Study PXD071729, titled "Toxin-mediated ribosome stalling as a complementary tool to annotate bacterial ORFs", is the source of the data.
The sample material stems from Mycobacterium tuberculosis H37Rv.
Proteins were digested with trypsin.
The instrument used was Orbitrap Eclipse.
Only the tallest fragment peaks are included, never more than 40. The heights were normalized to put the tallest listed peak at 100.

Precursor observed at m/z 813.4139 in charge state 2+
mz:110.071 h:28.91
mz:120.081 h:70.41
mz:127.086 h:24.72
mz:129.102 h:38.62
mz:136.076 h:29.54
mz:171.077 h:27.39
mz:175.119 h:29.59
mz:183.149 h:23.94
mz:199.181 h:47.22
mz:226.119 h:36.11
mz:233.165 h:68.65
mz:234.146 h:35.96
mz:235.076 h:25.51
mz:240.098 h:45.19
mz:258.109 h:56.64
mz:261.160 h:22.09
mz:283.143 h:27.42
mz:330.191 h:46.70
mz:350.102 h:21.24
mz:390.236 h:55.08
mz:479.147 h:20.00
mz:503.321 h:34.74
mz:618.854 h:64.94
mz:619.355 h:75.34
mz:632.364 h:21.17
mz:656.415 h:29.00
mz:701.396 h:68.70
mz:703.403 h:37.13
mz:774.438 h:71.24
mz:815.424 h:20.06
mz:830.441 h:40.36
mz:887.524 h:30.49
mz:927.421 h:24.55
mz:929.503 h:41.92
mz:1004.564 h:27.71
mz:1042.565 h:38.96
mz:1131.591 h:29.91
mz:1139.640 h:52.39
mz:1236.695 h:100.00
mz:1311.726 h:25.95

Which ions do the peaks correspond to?
y2 +SK (234.146), y4 +GV (390.236), y5 +I (503.321), y6 +E (632.364), y7 +A (703.403), y8 +A (774.438), y9 +I (887.524), y11 +DE (1131.591), b2 +FL (261.160), y1-18 (129.102), a2 (233.165), internal-SM(+15.99)D (350.102), internal-SM(+15.99)DE (479.147), Imm-F (120.081)

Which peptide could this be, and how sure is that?
FLSM(+15.99)DEIAAEIGVSK
Assignment confidence: 0.90
Close rivals: none

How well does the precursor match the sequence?
Since the calculated m/z is 813.4082, the error works out to +7.0 ppm.